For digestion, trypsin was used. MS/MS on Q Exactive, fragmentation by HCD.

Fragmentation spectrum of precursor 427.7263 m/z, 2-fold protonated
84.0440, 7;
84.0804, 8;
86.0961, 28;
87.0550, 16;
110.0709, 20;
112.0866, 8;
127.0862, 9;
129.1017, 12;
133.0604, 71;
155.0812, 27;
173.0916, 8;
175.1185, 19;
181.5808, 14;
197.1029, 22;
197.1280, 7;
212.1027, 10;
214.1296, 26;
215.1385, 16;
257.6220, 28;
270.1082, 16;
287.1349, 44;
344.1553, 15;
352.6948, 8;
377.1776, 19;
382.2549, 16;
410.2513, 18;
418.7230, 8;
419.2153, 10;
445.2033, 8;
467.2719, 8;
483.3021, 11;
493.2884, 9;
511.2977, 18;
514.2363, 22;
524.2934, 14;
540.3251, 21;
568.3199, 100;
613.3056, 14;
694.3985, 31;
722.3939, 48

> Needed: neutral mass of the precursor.
Mass (neutral) 853.438 Da, computed as (m/z − 1.00728) × 2.

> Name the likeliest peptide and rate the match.
GRPVTGPGN (0.99)

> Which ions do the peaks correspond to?
87.0550 is imm. N | 112.0866 is imm. R-NH3 | 127.0862 is int. GP-CO | 133.0604 is y1 | 155.0812 is int. GP | 197.1029 is b2-NH3 | 197.1280 is int. PV | 212.1027 is int. GPG | 214.1296 is b2 | 270.1082 is y3-NH3 | 287.1349 is y3 | 344.1553 is y4 | 352.6948 is b8-H2O++ | 382.2549 is a4 | 410.2513 is b4 | 418.7230 is prec-H2O++ | 419.2153 is prec-NH3++ | 445.2033 is y5 | 483.3021 is a5 | 493.2884 is b5-H2O | 511.2977 is b5 | 540.3251 is a6 | 568.3199 is b6 | 694.3985 is a8 | 722.3939 is b8

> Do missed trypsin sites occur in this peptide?
No missed cleavages.

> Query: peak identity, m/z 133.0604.
You are looking at y1 at m/z 133.0604, which corresponds to the last residue (N), charge 1+.

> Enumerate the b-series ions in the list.
b2, b4, b5, b6 and b8.